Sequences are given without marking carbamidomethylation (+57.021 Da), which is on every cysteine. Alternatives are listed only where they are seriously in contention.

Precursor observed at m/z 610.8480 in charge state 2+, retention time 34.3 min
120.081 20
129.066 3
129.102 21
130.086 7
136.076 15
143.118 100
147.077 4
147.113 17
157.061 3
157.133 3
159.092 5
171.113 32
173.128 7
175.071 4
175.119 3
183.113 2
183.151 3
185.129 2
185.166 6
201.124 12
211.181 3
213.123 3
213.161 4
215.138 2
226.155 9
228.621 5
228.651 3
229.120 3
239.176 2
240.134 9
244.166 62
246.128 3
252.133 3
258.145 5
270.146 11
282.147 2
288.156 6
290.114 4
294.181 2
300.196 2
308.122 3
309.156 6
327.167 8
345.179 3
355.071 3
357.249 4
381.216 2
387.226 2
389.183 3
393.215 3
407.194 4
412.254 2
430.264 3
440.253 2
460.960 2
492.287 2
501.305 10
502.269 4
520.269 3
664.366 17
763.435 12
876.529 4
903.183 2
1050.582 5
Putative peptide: GLSSLVYGSIPK
Probability: 99%
Other candidates: none
Mods: none
Elemental formula: C56H93N13O17
Calculated monoisotopic mass: 1219.6812 Da
Bond coverage: 9 of 11
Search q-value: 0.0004
Protein match: Citrate transport protein (SLC25A1, A0A8V0ZCP8)
Precursor neutral mass: 1219.681 Da
Identified fragments: 129.102 y(1)-H2O, 130.086 y(1)-NH3, 136.076 imm. Y, 143.118 a(2), 147.077 int. SS-CO, 147.113 y(1), 157.061 int. SS-H2O, 171.113 b(2), 173.128 int. LS-CO, 175.071 int. SS, 183.113 int. LS-H2O, 185.166 int. LV-CO, 201.124 int. LS, 213.161 int. LV, 226.155 y(2)-H2O, 240.134 b(3)-H2O, 244.166 y(2), 258.145 b(3), 270.146 int. LSS-H2O, 288.156 int. LSS, 290.114 int. YGS-H2O, 308.122 int. YGS, 327.167 b(4)-H2O, 345.179 b(4), 357.249 y(3), 387.226 int. SSLV, 407.194 int. VYGS, 440.253 b(5)-H2O, 501.305 y(5), 664.366 y(6), 763.435 y(7), 1050.582 y(10)

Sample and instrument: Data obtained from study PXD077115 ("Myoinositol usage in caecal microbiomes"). Material from Gallus gallus was analysed. Conditions of this sample: material: enrichment culture cell pellet from caecal digesta; treatment: 13C-labelled myo-inositol, 1 mM; dose: 1 mM; time: 8 hour incubation; medium: anaerobic minimal medium, 39 °C. The protease here was trypsin. Acquisition: HCD on Q Exactive HF.